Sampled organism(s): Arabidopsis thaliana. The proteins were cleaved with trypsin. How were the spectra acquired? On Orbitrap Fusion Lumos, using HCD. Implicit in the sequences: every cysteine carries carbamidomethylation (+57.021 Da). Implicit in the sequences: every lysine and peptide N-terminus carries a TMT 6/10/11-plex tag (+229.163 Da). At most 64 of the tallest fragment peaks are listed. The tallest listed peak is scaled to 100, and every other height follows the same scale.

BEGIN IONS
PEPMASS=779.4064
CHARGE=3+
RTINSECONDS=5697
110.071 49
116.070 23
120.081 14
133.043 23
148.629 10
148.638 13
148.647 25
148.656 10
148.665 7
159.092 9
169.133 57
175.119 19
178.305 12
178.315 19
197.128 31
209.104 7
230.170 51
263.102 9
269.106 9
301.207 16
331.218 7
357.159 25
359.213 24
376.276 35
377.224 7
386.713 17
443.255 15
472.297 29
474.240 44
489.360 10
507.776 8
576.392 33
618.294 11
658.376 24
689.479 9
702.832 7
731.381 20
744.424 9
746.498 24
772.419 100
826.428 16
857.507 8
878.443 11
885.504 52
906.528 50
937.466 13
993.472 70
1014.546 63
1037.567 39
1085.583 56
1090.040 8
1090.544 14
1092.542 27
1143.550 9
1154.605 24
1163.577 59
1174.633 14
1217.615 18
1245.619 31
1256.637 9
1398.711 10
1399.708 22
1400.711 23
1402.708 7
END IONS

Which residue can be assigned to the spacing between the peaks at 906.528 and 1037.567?
gap=131.039; residue=methionine (M); residue mass=131.040

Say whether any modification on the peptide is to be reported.
No modification to report.

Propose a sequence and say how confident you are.
ENGSLFDVAHMCGLSLK, fairly confident

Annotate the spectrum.
| m/z | ion |
|---|---|
| 110.071 | H immonium |
| 120.081 | F immonium |
| 133.043 | C(cam) immonium |
| 230.170 | intact tag |
| 331.218 | a1 |
| 359.213 | b1 |
| 376.276 | y1 |
| 489.360 | y2 |
| 576.392 | y3 |
| 689.479 | y4 |
| 746.498 | y5 |
| 906.528 | y6 |
| 1037.567 | y7 |
| 1174.633 | y8 |

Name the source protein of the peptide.
Aminomethyltransferase, mitochondrial (GDCST, O65396), residues 77 to 93 (other genes whose proteins hold it: 1).

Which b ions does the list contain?
b1.

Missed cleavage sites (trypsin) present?
None.

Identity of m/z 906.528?
m/z 906.528 is labelled y6, which refers to the last 6 residues (CGLSLK), charge 1+.